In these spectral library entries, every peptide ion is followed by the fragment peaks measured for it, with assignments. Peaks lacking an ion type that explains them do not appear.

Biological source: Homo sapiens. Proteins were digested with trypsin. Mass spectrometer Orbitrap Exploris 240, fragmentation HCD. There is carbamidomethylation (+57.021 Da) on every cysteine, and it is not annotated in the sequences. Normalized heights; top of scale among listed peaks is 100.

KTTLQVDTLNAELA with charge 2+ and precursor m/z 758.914
158.093	12	int NA-CO
186.088	59	int NA
187.145	22	int TL-CO
197.129	24	int TL-H2O
201.087	33	int AE
203.139	100	y2
215.139	36	int TL
225.124	13	int EL-H2O
228.135	26	int QV
243.135	17	int EL
299.173	12	int LNA
314.172	17	b3-NH3
315.131	22	int NAE
491.783	13	b9-H2O^2
500.784	11	b9^2
549.306	13	b10-NH3^2
557.809	36	b10^2
572.338	30	b5
584.815	18	b11-NH3^2
593.327	85	b11^2
671.418	45	b6
786.432	36	b7
869.463	17	b8-H2O
887.492	60	b8
982.557	18	b9-H2O
1000.566	95	b9
1114.606	47	b10
1185.639	37	b11
1296.696	14	b12-H2O
1297.678	26	b12-NH3
1314.700	71	b12
Confidence: very high, 99%

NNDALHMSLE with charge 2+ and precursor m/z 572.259
130.050	32	y1-H2O
148.061	100	y1
212.067	27	b2-NH3
229.093	29	b2
243.135	13	y2-H2O
261.145	26	y2
322.187	18	int ALH
327.094	10	b3-NH3
344.121	10	b3
356.140	14	int HMS
382.191	8	int LHM
437.216	19	int DALH
616.275	21	y5
648.274	11	b6-NH3
665.301	13	b6
779.314	14	b7-NH3
866.343	15	b8-NH3
915.432	11	y8
Confidence: very high, 99%